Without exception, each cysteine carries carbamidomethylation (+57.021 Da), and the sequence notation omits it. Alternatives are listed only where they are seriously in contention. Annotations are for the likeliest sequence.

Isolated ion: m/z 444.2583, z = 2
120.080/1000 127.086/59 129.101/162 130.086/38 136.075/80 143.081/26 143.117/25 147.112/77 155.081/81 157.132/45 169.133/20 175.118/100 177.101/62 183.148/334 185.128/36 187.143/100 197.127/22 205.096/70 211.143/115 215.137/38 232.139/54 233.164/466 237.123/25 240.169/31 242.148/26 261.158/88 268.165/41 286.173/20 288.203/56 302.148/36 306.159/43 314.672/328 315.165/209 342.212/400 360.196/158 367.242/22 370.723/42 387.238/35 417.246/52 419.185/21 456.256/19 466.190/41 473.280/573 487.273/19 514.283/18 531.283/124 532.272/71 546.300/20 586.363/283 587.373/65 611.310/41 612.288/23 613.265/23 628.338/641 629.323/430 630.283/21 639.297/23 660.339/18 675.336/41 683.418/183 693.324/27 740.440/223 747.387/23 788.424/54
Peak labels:
m/z 120.080: imm. F
m/z 473.280: y4
m/z 342.212: y6^2+
m/z 183.148: int PI-CO
m/z 586.363: y5
m/z 740.440: y7
m/z 683.418: y6
m/z 360.196: y3
m/z 211.143: int PI
m/z 175.118: y1
m/z 155.081: int GP
m/z 205.096: b2
m/z 177.101: a2
m/z 127.086: int GP-CO
m/z 232.139: y2
m/z 370.723: y7^2+
m/z 268.165: int GPI
m/z 302.148: b3
m/z 242.148: int LQ
m/z 456.256: y4-NH3
Suggested sequence: FGPILQGR
Conf.: almost certain, 99%
Not ruled out: none
Modifications: none
Calculated mass: 886.5025 Da
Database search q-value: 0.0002
From protein: Suppressor of spindle checkpoint defect 1 (such-1, Q95Q00)
Position in protein: 315-322
Species: Caenorhabditis elegans
Measured neutral mass: 886.502 Da
Residues the ladder does not order: none

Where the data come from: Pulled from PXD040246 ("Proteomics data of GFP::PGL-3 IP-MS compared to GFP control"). Source species: Caenorhabditis elegans. The sample: material: embryos; treatment: heat stress (26 °C); extract: GFP-Trap immunoprecipitation. Proteolytic enzyme: trypsin. The measurements used Orbitrap Exploris 480 as the mass spectrometer and HCD for fragmentation.